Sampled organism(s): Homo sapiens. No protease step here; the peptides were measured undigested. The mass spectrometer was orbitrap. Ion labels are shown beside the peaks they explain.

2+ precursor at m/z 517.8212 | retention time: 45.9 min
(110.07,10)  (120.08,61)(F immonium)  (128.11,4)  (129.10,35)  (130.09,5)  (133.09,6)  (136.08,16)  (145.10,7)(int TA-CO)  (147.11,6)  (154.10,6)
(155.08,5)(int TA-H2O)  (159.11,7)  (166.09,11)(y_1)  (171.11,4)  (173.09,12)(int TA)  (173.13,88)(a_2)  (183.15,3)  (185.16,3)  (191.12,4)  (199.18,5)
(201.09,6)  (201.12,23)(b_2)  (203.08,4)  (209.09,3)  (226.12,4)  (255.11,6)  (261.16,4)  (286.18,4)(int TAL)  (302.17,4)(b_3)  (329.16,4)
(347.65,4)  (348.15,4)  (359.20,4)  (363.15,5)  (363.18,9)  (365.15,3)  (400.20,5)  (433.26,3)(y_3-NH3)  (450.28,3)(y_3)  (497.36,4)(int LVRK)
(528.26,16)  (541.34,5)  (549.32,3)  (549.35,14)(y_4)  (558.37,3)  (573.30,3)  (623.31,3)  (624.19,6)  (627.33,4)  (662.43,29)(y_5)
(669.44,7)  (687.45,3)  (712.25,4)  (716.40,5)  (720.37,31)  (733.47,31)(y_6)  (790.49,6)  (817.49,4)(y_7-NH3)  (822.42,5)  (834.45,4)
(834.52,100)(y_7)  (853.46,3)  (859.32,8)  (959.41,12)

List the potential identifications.
TVTALVRKF - 0.99

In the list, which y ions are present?
y1, y3, y4, y5, y6 and y7.

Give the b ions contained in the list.
b2 and b3.

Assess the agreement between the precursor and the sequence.
The deviation from the calculated m/z of 517.8215 is -0.5 ppm.